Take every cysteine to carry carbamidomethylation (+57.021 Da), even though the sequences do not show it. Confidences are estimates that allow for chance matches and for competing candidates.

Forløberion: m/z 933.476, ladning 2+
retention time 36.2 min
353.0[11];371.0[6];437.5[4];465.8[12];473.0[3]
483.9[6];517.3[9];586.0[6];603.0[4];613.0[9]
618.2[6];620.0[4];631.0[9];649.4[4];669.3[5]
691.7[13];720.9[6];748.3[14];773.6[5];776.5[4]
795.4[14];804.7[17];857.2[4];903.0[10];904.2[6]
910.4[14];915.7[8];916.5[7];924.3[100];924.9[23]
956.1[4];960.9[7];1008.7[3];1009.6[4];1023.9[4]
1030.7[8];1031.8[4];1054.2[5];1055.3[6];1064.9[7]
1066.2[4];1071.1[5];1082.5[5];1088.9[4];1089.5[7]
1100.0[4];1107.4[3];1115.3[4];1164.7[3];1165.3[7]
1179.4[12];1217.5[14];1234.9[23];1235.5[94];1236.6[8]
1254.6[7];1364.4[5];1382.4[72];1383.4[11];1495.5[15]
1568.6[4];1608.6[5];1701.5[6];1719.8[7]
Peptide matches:
#1 EQLIFPEVDYDRVDK (99%)
PTMs: none
Share of listed intensity explained: 59%
Backbone bonds with an ion: 8 of 14
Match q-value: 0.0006
Protein match: Large ribosomal subunit protein uL5 (rplE, A0A2T5IP92)
Taxon: Trichococcus patagoniensis
Assignments: 353.0: b3-H2O, 371.0: b3, 517.3: y4, 631.0: b5, 691.7: y11^2+, 748.3: y12^2+, 795.4: y6, 804.7: y13^2+, 910.4: y7, 924.3: parent-H2O^2+, 1009.6: y8, 1217.5: b10-NH3 or y10-H2O, 1235.5: y10, 1236.6: y10 isotope, 1382.4: y11, 1383.4: y11 isotope, 1495.5: y12, 1608.6: y13

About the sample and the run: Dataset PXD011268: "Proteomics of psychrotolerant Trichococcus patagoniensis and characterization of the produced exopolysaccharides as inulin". Sample: Trichococcus patagoniensis. Sample details: strain: DSM 18806T; material: cells; treatment: growth at 0 °C; extract: French press lysate, in-gel tryptic digest; fraction: gel slice d. Protein cleavage by trypsin. Fragment spectra were generated by CID and measured on LTQ Orbitrap. The fragment scans are low resolution (about ±0.5 m/z).